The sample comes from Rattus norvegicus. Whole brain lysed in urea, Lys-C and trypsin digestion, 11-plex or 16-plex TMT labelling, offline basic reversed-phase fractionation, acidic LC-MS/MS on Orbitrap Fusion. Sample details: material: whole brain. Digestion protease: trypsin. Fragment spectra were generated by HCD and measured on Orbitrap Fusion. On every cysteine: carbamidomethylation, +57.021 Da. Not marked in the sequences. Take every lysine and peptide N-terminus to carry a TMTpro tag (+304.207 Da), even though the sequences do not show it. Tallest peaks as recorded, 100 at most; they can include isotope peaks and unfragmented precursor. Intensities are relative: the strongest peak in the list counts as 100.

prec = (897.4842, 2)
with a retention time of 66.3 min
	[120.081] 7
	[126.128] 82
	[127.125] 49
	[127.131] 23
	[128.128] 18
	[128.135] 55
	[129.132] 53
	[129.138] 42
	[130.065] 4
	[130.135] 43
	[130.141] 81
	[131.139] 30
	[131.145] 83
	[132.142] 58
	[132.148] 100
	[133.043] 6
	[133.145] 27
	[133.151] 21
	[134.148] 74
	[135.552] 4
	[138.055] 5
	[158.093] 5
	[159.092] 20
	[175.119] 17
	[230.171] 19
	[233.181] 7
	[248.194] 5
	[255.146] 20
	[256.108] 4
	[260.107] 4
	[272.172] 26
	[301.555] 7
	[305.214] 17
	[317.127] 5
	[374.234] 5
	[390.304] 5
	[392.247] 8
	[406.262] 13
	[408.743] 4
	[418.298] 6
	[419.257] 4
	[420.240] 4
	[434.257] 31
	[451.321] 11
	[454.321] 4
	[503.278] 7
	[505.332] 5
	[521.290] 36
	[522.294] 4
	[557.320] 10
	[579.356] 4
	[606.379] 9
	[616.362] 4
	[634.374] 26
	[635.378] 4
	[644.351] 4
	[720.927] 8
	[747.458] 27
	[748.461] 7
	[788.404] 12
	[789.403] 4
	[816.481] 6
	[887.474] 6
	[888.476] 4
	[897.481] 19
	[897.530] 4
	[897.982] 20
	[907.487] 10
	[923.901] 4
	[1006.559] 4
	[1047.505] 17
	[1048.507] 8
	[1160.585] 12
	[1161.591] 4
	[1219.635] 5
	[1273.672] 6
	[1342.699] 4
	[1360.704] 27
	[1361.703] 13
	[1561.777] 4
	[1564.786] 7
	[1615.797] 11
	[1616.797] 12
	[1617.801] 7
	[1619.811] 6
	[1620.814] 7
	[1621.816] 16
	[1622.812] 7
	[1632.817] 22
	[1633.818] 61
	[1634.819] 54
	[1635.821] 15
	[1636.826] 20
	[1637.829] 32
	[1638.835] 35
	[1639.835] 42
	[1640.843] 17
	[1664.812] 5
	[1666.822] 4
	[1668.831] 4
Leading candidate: ESIICVGSSWVPR, near certain, 99%
Modified residues: only the fixed ones
Theoretical neutral mass: 1792.9466 Da
Explained intensity: 71%
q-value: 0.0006
Protein: Leucine-rich repeat LGI family, member 2 (Lgi2, B5DF14)
Protein positions: 42-54
Observed mass: 1792.954 Da
Residues whose order the peaks leave open: G7-S8, W10-V11
Labelled peaks: 126.13 -> tag reporter, 127.13 -> tag reporter, 127.13 -> tag reporter, 128.13 -> tag reporter, 128.14 -> tag reporter, 129.13 -> tag reporter, 129.14 -> tag reporter, 130.14 -> tag reporter, 130.14 -> tag reporter, 131.14 -> tag reporter, 131.15 -> tag reporter, 132.14 -> tag reporter, 132.15 -> tag reporter, 133.04 -> imm. C(cam), 133.15 -> tag reporter, 133.15 -> tag reporter, 134.15 -> tag reporter, 158.09 -> y1-NH3, 159.09 -> imm. W, 175.12 -> y1, 255.15 -> y2-NH3, 260.11 -> int(CV), 272.17 -> y2, 305.21 -> tag ion, 317.13 -> int(CVG), 406.26 -> a1, 434.26 -> b1, 503.28 -> b2-H2O, 521.29 -> b2, 522.29 -> b2 iso1, 557.32 -> y4, 606.38 -> a3, 616.36 -> b3-H2O, 634.37 -> b3, 635.38 -> b3 iso1, 644.35 -> y5, 747.46 -> b4, 748.46 -> b4 iso1, 788.40 -> y7, 789.40 -> y7 iso1, 887.47 -> y8, 888.48 -> y8 iso1, 897.48 -> prec++, 897.98 -> prec++ iso1, 907.49 -> b5, 1006.56 -> b6, 1047.51 -> y9, 1048.51 -> y9 iso1, 1160.59 -> y10, 1161.59 -> y10 iso1, 1219.64 -> b9-H2O, 1273.67 -> y11, 1342.70 -> y12-H2O, 1360.70 -> y12, 1361.70 -> y12 iso1